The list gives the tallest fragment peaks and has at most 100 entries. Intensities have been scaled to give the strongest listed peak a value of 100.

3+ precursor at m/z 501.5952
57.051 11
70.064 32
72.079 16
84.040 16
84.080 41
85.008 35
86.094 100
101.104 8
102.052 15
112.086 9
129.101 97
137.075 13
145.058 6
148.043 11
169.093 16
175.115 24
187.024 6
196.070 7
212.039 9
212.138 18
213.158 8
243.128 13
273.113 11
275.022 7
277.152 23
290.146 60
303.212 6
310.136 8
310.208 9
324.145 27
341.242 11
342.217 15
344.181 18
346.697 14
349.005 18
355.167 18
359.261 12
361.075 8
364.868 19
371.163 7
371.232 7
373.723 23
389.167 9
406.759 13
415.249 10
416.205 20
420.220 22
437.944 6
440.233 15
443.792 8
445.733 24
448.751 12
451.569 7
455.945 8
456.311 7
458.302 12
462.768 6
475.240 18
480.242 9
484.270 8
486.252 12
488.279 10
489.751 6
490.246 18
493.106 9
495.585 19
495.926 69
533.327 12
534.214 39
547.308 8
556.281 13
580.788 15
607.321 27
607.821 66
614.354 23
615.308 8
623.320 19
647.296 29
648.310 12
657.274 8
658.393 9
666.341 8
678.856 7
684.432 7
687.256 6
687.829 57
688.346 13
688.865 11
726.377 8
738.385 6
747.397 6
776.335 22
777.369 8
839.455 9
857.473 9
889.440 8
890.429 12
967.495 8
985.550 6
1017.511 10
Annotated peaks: 290.146 = y_2, 534.214 = y_4, 647.296 = y_5, 776.335 = y_6, 889.440 = y_7, 1017.511 = y_8, 623.320 = y_10++, 687.829 = y_11++, 486.252 = b_4, 614.354 = b_5, 607.321 = b_10++, 839.455 = b_7-NH3, 495.585 = precursor-H2O+++, 495.926 = precursor-NH3+++, 72.079 = imm. V, 84.080 = imm. K-NH3, 86.094 = imm. L/I, 112.086 = imm. R-NH3
Top hit: KEEVKIEIEDDR
Assignment confidence: 99%
Calculated monoisotopic mass: 1501.7624 Da
Mass error: +0.9 ppm
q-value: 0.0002
From protein: SHSP domain-containing protein (L484_000756, W9R7P7)
Observed mass: 1501.764 Da
Residues whose order the peaks leave open: E3-V4, E9-D10, D11-R12

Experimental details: The origin of the sample is Morus alba. Sample details: material: suspension culture cells; extract: total protein, phenol extraction, tryptic digest. Digestion protease: trypsin. Recorded with CID fragmentation (instrument: 6550 iFunnel Q-TOF LC/MS).